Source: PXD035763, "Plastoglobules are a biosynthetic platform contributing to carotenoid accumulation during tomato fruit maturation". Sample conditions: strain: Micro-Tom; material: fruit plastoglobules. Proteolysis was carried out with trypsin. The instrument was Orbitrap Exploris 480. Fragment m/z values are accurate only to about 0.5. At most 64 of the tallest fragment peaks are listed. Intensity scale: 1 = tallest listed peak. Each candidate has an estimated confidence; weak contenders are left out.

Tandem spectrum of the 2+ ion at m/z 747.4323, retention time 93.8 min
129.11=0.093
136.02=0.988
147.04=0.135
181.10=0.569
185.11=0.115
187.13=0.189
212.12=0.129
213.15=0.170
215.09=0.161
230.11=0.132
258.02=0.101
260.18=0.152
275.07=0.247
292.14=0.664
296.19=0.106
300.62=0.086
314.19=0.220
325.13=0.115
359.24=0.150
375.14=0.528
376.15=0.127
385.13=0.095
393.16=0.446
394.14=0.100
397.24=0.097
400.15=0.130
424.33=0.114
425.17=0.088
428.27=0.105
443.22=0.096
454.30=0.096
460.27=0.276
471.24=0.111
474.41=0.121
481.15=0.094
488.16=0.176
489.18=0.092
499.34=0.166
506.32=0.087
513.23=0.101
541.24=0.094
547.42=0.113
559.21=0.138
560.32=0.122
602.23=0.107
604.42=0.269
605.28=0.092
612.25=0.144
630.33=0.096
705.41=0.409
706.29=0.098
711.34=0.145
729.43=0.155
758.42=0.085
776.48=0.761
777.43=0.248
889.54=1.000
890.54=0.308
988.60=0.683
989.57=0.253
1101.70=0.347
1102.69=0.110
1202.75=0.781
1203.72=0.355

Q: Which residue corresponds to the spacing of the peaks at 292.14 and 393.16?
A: The gap is 101.02, which matches threonine (T), residue mass 101.05.

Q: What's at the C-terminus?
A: It is lysine (K).

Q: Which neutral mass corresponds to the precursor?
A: The m/z less the proton mass (1.00728), all multiplied by 2, is 1492.850 Da.

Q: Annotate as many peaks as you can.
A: 147.04 y1; 260.18 y2; 359.24 y3; 460.27 y4; 547.42 y5; 604.42 y6; 705.41 y7; 776.48 y8; 889.54 y9; 988.60 y10; 1101.70 y11; 1202.75 y12; 292.14 b2; 393.16 b3; 506.32 b4; 129.11 y1-18; 758.42 y8-18; 275.07 b2-17; 375.14 b3-18; 488.16 b4-18; 394.14 b3 iso1; 706.29 y7 iso1; 777.43 y8 iso1; 989.57 y10 iso1; 1102.69 y11 iso1; 1203.72 y12 iso1

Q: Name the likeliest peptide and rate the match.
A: YQTLVIATGSTVLK - near certain

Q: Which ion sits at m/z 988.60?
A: The ion y10 accounts for m/z 988.60: the last 10 residues (VIATGSTVLK), charge 1+.

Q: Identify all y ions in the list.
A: y1, y2, y3, y4, y5, y6, y7, y8, y9, y10, y11 and y12.